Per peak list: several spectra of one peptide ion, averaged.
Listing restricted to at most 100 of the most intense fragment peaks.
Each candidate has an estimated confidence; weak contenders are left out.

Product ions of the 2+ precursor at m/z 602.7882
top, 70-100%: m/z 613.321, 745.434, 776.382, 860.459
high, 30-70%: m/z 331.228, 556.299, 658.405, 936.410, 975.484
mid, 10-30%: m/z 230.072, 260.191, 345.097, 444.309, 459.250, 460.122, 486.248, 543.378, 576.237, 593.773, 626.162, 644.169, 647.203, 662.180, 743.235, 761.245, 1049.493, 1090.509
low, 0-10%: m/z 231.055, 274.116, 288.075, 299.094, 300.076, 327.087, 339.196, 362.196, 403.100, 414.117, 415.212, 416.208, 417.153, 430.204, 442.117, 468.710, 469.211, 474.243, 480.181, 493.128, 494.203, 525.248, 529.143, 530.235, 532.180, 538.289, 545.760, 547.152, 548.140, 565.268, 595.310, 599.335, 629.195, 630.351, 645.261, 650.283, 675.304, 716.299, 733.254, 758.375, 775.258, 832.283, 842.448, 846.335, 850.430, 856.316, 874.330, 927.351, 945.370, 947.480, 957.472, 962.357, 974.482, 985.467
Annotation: y2+ = 260.191; y3+ = 331.228; y4+ = 444.309; y5+ = 543.378; y6+ = 658.405; y7+ = 745.434; y8+ = 860.459; y9+ = 975.484; y10+ = 1090.509; y10++ = 545.760; b3+ = 230.072; b4+ = 345.097; b5+ = 460.122; b6+ = 547.152; b7+ = 662.180; b8+ = 761.245; b9+ = 874.330; b10+ = 945.370; y8-H2O+ = 842.448; y9-H2O+ = 957.472; y11-H2O++ = 565.268; b4-H2O+ = 327.087; b5-H2O+ = 442.117; b6-H2O+ = 529.143; b7-H2O+ = 644.169; b8-H2O+ = 743.235; b9-H2O+ = 856.316; b10-H2O+ = 927.351; a8+ = 733.254; a9+ = 846.335; p-H2O++ = 593.773; internal DD = 231.055; internal GDD = 288.075; internal GDDD = 403.100; internal SDVI = 415.212; internal DSDV = 417.153
Possible identities: {"GGDDDSDVIALK": 0.99}
Calculated monoisotopic mass: 1203.5619 Da
Cleavages seen: 9 of 11
Order not fixed by the main ion series: L11-K12

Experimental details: The sample was taken from Zea mays. The peptide ions were fragmented by CID.